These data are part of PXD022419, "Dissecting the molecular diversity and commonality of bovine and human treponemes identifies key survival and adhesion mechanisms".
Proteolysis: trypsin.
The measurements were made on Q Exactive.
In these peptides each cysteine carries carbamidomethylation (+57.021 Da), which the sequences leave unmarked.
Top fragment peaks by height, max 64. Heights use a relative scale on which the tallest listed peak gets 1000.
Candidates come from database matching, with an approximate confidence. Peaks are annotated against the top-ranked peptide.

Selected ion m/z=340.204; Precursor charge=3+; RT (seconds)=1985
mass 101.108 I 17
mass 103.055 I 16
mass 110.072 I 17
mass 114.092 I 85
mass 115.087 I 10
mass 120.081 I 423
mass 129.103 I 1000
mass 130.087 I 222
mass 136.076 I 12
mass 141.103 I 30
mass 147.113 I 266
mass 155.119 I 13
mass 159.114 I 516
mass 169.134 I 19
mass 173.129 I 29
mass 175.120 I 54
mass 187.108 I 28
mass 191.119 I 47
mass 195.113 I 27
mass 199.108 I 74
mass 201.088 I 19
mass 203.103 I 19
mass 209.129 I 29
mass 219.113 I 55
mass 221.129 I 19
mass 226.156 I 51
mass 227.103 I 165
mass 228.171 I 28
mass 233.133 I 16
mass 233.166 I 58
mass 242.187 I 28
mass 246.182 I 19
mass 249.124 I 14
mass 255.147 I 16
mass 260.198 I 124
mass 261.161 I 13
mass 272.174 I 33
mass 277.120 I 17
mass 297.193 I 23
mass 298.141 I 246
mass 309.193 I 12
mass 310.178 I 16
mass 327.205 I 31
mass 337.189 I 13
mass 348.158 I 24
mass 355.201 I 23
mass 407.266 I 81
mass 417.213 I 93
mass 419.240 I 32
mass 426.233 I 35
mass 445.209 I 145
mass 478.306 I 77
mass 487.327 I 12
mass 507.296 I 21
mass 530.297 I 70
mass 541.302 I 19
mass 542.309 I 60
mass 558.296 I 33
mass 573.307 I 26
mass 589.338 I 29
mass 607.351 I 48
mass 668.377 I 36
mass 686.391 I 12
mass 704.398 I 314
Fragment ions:
imm. K	101.108
imm. F	120.081
y1-H2O	129.103
y1-NH3	130.087
y1	147.113
a2	159.114
b2	187.108
internal AF-CO	191.119
internal PE-CO	199.108
internal EA	201.088
internal AF	219.113
internal KP	226.156
internal PE	227.103
internal VK	228.171
internal FL-CO	233.166
y2-H2O	242.187
y2	260.198
internal FL	261.161
b3-H2O	297.193
internal PEA	298.141
internal KPE-H2O	337.189
internal EAF	348.158
internal KPE	355.201
y3	407.266
internal KPEA	426.233
internal PEAF	445.209
y4	478.306
b5	541.302
internal PEAFL	558.296
y5-H2O	589.338
y5	607.351
y6-H2O	686.391
y6	704.398
Interpretation: SVKPEAFLK [0.99]
Modifications: none; Calculated monoisotopic mass: 1017.5859 Da; Bond coverage: 7 of 8; From protein: 4Fe-4S ferredoxin-type domain-containing protein (HMPREF9195_02062, A0AA87TFS3); Position in protein: 425-433; Measured neutral mass: 1017.590 Da; Residues whose order the peaks leave open: S1-V2